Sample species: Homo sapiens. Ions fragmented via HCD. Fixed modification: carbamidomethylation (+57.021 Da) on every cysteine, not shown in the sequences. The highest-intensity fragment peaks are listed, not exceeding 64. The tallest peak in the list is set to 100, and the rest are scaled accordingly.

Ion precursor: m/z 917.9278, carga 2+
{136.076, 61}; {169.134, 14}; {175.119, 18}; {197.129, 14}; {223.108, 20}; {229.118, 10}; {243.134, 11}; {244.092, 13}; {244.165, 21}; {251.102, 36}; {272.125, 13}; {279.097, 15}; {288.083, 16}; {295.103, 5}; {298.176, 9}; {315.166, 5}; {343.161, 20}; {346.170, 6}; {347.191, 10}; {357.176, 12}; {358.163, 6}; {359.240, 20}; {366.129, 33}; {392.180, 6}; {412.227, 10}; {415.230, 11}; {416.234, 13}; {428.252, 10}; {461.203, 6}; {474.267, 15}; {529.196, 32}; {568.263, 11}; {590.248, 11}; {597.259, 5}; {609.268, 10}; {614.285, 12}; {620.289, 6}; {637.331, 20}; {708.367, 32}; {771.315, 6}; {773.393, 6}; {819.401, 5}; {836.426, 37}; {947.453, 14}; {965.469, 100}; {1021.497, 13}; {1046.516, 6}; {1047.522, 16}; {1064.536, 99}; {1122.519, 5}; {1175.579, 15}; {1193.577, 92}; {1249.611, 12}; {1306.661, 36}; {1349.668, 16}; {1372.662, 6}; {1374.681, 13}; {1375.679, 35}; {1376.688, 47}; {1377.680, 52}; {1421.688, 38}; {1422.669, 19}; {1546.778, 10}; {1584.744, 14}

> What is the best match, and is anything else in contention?
YSYDLEVEQAYDLAR
Confidence: 99%

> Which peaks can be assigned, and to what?
136.08 [imm. Y], 175.12 [y1], 223.11 [a2], 229.12 [int DL], 243.13 [int LE], 251.10 [b2], 279.10 [int YD], 357.18 [int VEQ], 358.16 [int DLE], 359.24 [y3], 366.13 [int SYD], 392.18 [int YDL], 474.27 [y4], 529.20 [b4], 637.33 [y5], 708.37 [y6], 771.32 [b6], 819.40 [y7-NH3], 836.43 [y7], 947.45 [y8-H2O], 965.47 [y8], 1046.52 [y9-H2O], 1064.54 [y9], 1175.58 [y10-H2O], 1193.58 [y10], 1306.66 [y11], 1421.69 [y12], 1584.74 [y13]

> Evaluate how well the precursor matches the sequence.
By calculation the m/z is 917.9283, which means an error of -0.6 ppm.

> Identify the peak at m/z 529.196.
Assignment for m/z 529.196: b4, i.e. the first 4 residues (YSYD), charge 1+.

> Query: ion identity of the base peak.
The m/z 965.469 peak is y8, meaning the last 8 residues (EQAYDLAR), charge 1+.

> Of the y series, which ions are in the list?
y1, y3, y4, y5, y6, y7, y8, y9, y10, y11, y12 and y13.